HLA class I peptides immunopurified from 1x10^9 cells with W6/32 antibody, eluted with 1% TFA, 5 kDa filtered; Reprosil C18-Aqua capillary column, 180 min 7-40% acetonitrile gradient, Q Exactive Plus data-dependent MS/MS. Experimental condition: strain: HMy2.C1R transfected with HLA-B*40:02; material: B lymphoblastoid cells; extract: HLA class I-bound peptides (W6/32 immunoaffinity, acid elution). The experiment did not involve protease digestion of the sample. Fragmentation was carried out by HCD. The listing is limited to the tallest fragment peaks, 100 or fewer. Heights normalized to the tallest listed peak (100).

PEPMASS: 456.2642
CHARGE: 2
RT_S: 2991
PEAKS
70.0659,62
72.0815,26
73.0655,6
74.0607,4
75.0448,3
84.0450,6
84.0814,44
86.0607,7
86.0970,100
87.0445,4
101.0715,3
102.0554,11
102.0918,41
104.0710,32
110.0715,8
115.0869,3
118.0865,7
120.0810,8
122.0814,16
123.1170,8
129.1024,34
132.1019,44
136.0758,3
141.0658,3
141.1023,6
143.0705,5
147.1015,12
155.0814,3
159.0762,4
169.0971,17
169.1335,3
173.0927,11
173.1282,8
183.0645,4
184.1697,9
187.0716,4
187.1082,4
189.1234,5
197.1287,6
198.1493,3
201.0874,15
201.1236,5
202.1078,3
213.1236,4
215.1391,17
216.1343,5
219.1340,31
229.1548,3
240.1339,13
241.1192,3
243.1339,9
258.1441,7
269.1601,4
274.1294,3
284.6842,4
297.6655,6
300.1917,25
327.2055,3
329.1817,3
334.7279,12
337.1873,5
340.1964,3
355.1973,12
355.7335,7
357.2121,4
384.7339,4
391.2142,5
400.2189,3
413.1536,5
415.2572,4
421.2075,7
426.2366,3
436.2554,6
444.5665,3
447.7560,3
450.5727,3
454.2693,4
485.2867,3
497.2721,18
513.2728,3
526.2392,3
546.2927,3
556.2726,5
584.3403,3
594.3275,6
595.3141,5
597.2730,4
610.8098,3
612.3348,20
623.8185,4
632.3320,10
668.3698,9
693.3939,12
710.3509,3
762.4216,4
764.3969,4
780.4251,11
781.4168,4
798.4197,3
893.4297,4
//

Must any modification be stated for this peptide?
No, there is none to report.

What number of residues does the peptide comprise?
9 residues in total.

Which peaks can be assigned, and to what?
[(70.0659, "immonium P"), (72.0815, "immonium V"), (84.0450, "immonium E-H2O"), (84.0814, "immonium K-NH3"), (86.0970, "immonium L/I"), (102.0554, "immonium E"), (132.1019, "y1+"), (141.1023, "int. PA-CO"), (169.0971, "int. PA"), (169.1335, "int. PV-CO"), (187.1082, "int. VS"), (197.1287, "int. PV"), (201.1236, "y2-H2O+"), (219.1340, "y2+"), (240.1339, "b2-H2O+"), (241.1192, "b2-NH3+"), (258.1441, "b2+"), (297.6655, "b6++"), (300.1917, "y3-H2O+"), (327.2055, "a3+"), (337.1873, "b3-H2O+"), (355.1973, "b3+"), (415.2572, "y4+"), (426.2366, "b4+"), (436.2554, "int. PAAPV"), (497.2721, "b5+"), (594.3275, "b6+"), (693.3939, "b7+"), (762.4216, "b8-H2O+"), (780.4251, "b8+")]

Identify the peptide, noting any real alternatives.
KEPAAPVSI - 0.99

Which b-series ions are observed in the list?
b2, b3, b4, b5, b6, b7 and b8.

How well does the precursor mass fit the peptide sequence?
Theoretical m/z = 456.2635, thus error = +1.6 ppm.